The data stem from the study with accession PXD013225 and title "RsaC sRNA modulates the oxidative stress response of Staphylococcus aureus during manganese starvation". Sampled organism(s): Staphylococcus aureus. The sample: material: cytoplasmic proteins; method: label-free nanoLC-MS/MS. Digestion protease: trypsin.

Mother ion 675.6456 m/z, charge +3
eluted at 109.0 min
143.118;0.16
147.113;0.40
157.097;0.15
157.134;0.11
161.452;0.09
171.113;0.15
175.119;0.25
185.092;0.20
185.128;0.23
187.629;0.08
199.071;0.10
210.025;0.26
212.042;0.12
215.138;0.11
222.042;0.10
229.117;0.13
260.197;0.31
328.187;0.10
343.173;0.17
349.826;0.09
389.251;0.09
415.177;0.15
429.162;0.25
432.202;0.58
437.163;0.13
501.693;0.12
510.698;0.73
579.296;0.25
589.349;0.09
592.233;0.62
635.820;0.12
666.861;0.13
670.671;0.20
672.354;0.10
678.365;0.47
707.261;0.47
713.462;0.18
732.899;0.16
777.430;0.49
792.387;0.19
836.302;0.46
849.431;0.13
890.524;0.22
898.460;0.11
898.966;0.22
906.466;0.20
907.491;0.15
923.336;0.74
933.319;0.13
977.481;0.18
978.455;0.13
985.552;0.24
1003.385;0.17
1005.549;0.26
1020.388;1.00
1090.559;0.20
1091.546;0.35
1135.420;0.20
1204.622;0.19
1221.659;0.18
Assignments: 175.119 = y1, 432.202 = y3, 592.233 = y4, 707.261 = y5, 836.302 = y6, 923.336 = y7, 1020.388 = y8, 510.698 = y8^2+, 1135.420 = y9, 579.296 = b5, 678.365 = b6, 777.430 = b7, 890.524 = b8, 1005.549 = b9, 415.177 = y3-NH3, 501.693 = y8-H2O^2+, 157.097 = internal PS-CO, 185.092 = internal PS, 229.117 = internal LD, 328.187 = internal VLD, 429.162 = internal DPSE
Potential peptides: {"MGYKVVVLDPSEDC[Carbamidomethyl]PC[Carbamidomethyl]R": 0.99}
Error: -0.8 ppm; Backbone bonds with an ion: 11 of 16; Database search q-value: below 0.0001; Source protein: N5-carboxyaminoimidazole ribonucleotide synthase (purK, Q99V32); Position in protein: 31-47; Species: Staphylococcus aureus; Precursor neutral mass: 2023.915 Da; Order taken from the database: M1-V5, P15-C16